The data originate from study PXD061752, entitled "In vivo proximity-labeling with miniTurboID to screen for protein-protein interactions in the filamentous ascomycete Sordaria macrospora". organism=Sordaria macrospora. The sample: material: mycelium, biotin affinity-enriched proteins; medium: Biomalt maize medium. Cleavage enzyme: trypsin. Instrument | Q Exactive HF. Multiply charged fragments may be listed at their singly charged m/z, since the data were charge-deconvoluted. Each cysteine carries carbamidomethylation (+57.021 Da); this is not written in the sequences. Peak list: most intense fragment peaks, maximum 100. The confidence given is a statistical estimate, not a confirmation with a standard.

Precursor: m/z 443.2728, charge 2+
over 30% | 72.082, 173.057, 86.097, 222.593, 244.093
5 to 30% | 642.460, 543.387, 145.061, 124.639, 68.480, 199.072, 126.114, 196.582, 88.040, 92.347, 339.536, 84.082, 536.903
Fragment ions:
543.387,y5
642.460,y6
173.057,b2
244.093,b3
88.040,a1
145.061,a2
72.082,imm V
84.082,imm K-NH3
86.097,imm L/I
Leading candidate: DGAVLLGLK
Certainty: fairly confident
Modified residues: none
Elemental formula: C40H72N10O12
Explained intensity: 68%
Cleavages seen: 3 of 8
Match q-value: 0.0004
Organism: Sordaria macrospora